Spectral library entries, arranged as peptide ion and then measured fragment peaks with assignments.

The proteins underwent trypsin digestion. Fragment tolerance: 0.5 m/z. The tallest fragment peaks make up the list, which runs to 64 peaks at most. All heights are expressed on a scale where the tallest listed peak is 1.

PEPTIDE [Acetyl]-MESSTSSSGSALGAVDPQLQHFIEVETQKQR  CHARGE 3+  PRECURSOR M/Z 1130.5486
941.65:1.00
1112.75:0.59
1277.04:0.31
1320.51:0.29
1169.61:0.25
999.02:0.19 <y16^2>
1364.07:0.14
1407.28:0.14
1205.00:0.13
1048.56:0.12
940.83:0.09 <y15^2>
1247.96:0.09 <y22^2>
1084.33:0.08
932.41:0.08
1118.99:0.08
1458.05:0.07
1073.34:0.06
647.33:0.06 <b6-H2O>
998.40:0.06
1363.23:0.06 <y25^2>
1017.58:0.05 <y8>
1311.75:0.05
1882.30:0.05
1545.21:0.05
1018.53:0.05
1407.99:0.04
708.38:0.04
1881.03:0.04 <y15>
1502.27:0.04
789.64:0.04
1114.81:0.04
1047.79:0.04
1415.88:0.03
1408.70:0.03
629.19:0.03
1000.55:0.03 <y8-NH3>
989.43:0.03
1501.23:0.03
660.43:0.03 <y5>
933.41:0.03
560.20:0.03 <b5-H2O>
1336.96:0.03
1110.62:0.03
1414.70:0.03 <y11>
1167.73:0.03
888.77:0.03
1354.84:0.03
829.23:0.03
441.25:0.03
1544.52:0.02
1475.25:0.02
839.27:0.02 <b8>
1463.12:0.02
742.62:0.02
865.57:0.02
1204.15:0.02 <y21^2>
1249.05:0.02
734.49:0.02
390.15:0.02 <b3>
800.01:0.02
773.13:0.02
1168.47:0.02
639.36:0.02
1699.37:0.02
Est. probability: 99%

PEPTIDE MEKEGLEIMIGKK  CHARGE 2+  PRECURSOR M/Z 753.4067
632.03:1.00
1134.60:0.49
744.39:0.35 <p-H2O^2>
680.02:0.34
1077.60:0.26
1117.55:0.20 <y10>
623.09:0.18
1135.66:0.18
1060.58:0.15
1230.58:0.13
688.83:0.12
388.26:0.12
1078.60:0.12
730.69:0.09
1118.50:0.09 <y10+i>
735.21:0.09
568.07:0.09
742.62:0.08
700.65:0.08
988.51:0.08 <y9>
1231.80:0.08
558.69:0.08
1002.57:0.07
875.52:0.07
445.30:0.07 <y4>
1116.54:0.06
985.72:0.06
689.50:0.06 <y6>
503.30:0.06
736.28:0.06
838.50:0.05
615.70:0.05
945.53:0.05
521.44:0.05
672.04:0.04
803.55:0.04
931.53:0.04 <y8>
560.39:0.04
616.54:0.04
781.36:0.04
966.54:0.03
1003.84:0.03
1061.57:0.03
1358.82:0.03
389.30:0.03
989.49:0.03 <y9+i>
614.86:0.03
839.63:0.03
1173.62:0.03
1262.69:0.03
243.22:0.02 <b2-H2O>
948.45:0.02
504.46:0.02
559.42:0.02
818.60:0.02 <y7>
280.18:0.02
1359.81:0.02
275.23:0.02 <y2>
949.70:0.02
804.63:0.02
1174.67:0.02
1059.51:0.02
887.59:0.02
493.37:0.02
Est. probability: 98%

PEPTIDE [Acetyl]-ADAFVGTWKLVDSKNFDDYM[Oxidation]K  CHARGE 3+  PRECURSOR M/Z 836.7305
942.75:1.00
815.84:0.76
982.31:0.76 <y16^2>
781.35:0.55 <b14^2>
1031.93:0.51 <y17^2>
1041.43:0.43
754.73:0.34
1105.29:0.25 <y18^2>
447.21:0.23 <b4>
582.52:0.21 <y9^2>
1027.39:0.19
300.13:0.18 <b3>
1079.61:0.18
969.69:0.18
948.42:0.15 <y7>
973.43:0.14 <y16-H2O^2 or y16-NH3^2>
950.26:0.14
799.22:0.13 <y20^3>
938.44:0.12
881.31:0.12
970.91:0.12
865.03:0.12
810.25:0.11 <y13^2>
1345.80:0.10 <b12>
1026.58:0.10 <b18^2>
889.87:0.09
1106.35:0.09
550.37:0.09
776.55:0.08
572.23:0.08 <y4>
761.41:0.08
1073.40:0.08
760.68:0.07
737.76:0.07
750.80:0.06
1174.79:0.06
809.45:0.06
705.66:0.06
872.05:0.06
688.47:0.06
457.45:0.05
573.29:0.05
1103.36:0.05
1163.61:0.05 <y9>
1096.24:0.05 <y18-H2O^2>
639.66:0.05 <y10^2>
1164.66:0.05
1133.69:0.05
458.39:0.05
1096.94:0.04
687.34:0.04 <y5>
448.38:0.04 <b4+i>
301.24:0.04
864.30:0.04
546.42:0.04 <b5>
1346.75:0.04 <b12+i>
686.57:0.04
1198.17:0.03 <y20^2>
1278.69:0.03 <y10>
884.60:0.03
605.47:0.03
689.29:0.03
1490.83:0.03 <y12>
393.48:0.03
Est. probability: 99%

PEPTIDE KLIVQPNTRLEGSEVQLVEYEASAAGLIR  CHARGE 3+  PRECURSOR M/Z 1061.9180
991.72:1.00
1302.49:0.43
1003.19:0.33 <b18^2>
1050.51:0.31 <y10>
1179.61:0.29 <y11>
953.79:0.26 <b17^2>
1259.78:0.18
1348.60:0.17
1357.67:0.16
1301.70:0.15 <y24^2>
1279.76:0.15
1415.48:0.14 <y26^2>
897.02:0.14 <b16^2>
1213.69:0.14 <b21^2>
1041.92:0.13
1364.68:0.13
1486.96:0.13
1037.57:0.13
1003.90:0.13 <b28^3>
1472.00:0.12 <y27^2>
1278.63:0.12 <y12>
1249.64:0.12 <b22^2>
758.48:0.11 <y8>
1031.84:0.11
1487.80:0.11
1010.80:0.11 <y19^2>
1180.80:0.11 <y11+i>
887.78:0.11
687.44:0.10 <y7>
986.01:0.10
1248.98:0.09
1110.73:0.09
888.53:0.09
916.23:0.08
1472.98:0.08
889.34:0.08
1212.05:0.08
1416.40:0.07
1149.14:0.07 <b20^2>
833.00:0.07 <b15^2>
946.67:0.07 <y18^2>
840.41:0.07
783.72:0.07
1363.81:0.07 <b25^2>
947.53:0.07
898.15:0.07
1391.88:0.07
1519.77:0.06 <y14>
1161.80:0.06
1366.06:0.06
759.65:0.06 <y8+i>
1162.54:0.06 <y11-NH3>
1521.95:0.06
600.46:0.05 <y6>
1438.47:0.05
717.45:0.05
834.10:0.05
1149.99:0.05
688.50:0.05 <y7+i>
455.13:0.05
1667.08:0.05
1424.08:0.05
817.63:0.04
1505.28:0.04 <b28^2>
Est. probability: 99%

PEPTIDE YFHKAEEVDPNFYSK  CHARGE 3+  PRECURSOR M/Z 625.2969
560.49:1.00 <b9^2>
755.39:0.87 <y6>
782.39:0.61 <y13^2>
783.09:0.57
613.82:0.38
502.81:0.38 <b8^2>
756.41:0.32 <y6+i>
616.50:0.32
870.43:0.32 <y7>
378.26:0.31 <y6^2>
615.57:0.29
522.11:0.23 <y13^3>
607.35:0.22
612.43:0.21
822.48:0.20
552.27:0.19
283.10:0.19 <a2>
714.18:0.17 <y12^2>
479.85:0.17
856.57:0.16
608.27:0.15
871.51:0.15 <y7+i>
405.28:0.13
488.79:0.12
551.35:0.11 <b9-H2O^2>
503.59:0.11
494.21:0.11 <b8-NH3^2 or b8-H2O^2>
658.41:0.10 <y5>
453.26:0.10 <b7^2>
809.43:0.10
720.75:0.09
739.79:0.09 <b12^2>
435.81:0.09 <y7^2>
773.34:0.09 <y13-H2O^2>
1119.60:0.08 <b9>
821.39:0.08
444.36:0.08 <b7-H2O^2 or b11^3>
730.58:0.08
701.26:0.07
448.22:0.07 <b3>
816.23:0.07
905.40:0.07 <b7>
311.22:0.07 <b2>
969.56:0.06 <y8>
695.59:0.06
397.11:0.06 <y3>
266.19:0.06
665.81:0.05 <b11^2>
906.76:0.05
420.30:0.05 <a3>
1004.50:0.05 <b8>
672.52:0.04
985.70:0.04
949.39:0.04
925.91:0.03
970.65:0.03 <y8+i>
234.10:0.03 <y2>
984.56:0.03
230.25:0.03
231.24:0.03
1020.70:0.03
1005.62:0.02 <b8+i>
298.35:0.02
282.22:0.02
Est. probability: 99%

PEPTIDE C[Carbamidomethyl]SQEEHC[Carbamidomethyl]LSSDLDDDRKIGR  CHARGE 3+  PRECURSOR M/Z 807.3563
795.91:1.00
894.21:0.97 <y15^2>
544.46:0.52 <y9^2>
547.55:0.32
719.74:0.30
742.33:0.30
789.68:0.30
797.36:0.28
825.69:0.27 <y14^2>
743.18:0.22
689.02:0.21 <y12^2>
798.11:0.21
958.49:0.21 <y16^2>
372.78:0.19 <y6^2>
539.31:0.19
771.33:0.19 <b6>
538.40:0.18
836.56:0.17
430.18:0.16 <y7^2>
733.55:0.15
440.23:0.15
482.93:0.14
959.51:0.13
315.13:0.13 <y5^2>
1023.94:0.13
1023.01:0.12 <y17^2>
885.29:0.12
949.91:0.12
1086.95:0.11 <y18^2>
473.29:0.11 <y4>
519.18:0.11
725.20:0.10 <y18^3>
488.15:0.10 <b4-NH3 or y8^2>
430.96:0.10
1333.51:0.10 <b11>
364.40:0.10
1078.68:0.10
687.17:0.09
1014.79:0.08
421.76:0.08
529.28:0.08
964.61:0.08
1079.42:0.07
1316.56:0.07
596.46:0.07 <y15^3>
1087.85:0.07
965.49:0.07
408.27:0.06
540.41:0.06
1123.76:0.06 <b19^2>
928.45:0.06
648.41:0.06
940.62:0.06
893.31:0.05
245.18:0.05
1131.27:0.05
645.95:0.05
1309.57:0.05
1283.75:0.05
1363.74:0.05
652.89:0.05
432.39:0.05
1055.54:0.05
862.62:0.05
Est. probability: 99%